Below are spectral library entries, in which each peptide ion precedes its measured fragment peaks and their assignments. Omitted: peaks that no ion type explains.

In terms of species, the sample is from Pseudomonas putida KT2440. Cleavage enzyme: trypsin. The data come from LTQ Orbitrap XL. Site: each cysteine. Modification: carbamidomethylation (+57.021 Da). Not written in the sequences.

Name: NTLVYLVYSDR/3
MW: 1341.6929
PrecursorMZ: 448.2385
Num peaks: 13
136.075 73 imm(Y)
175.118 45 y1+
215.137 4 TL internal
216.097 8 b2+
311.171 7 b3-H2O+
329.182 21 b3+
377.176 37 y3+
428.250 21 b4+
540.239 100 y4+
573.299 6 b5-H2O+
591.310 2 b5+
639.307 29 y5+
686.383 4 b6-H2O+
Confidence in the match: near certain

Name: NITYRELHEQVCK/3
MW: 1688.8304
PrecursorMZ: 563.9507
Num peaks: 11
129.102 14 y1-H2O+
147.113 8 y1+
200.139 100 a2+
228.134 4 b2+
307.142 26 y2+
448.232 22 y7-H2O++
558.278 8 precursor-NH3+++
642.820 4 b10++
663.315 13 y5+
731.857 93 y11++
800.385 9 y6+
Confidence in the match: near certain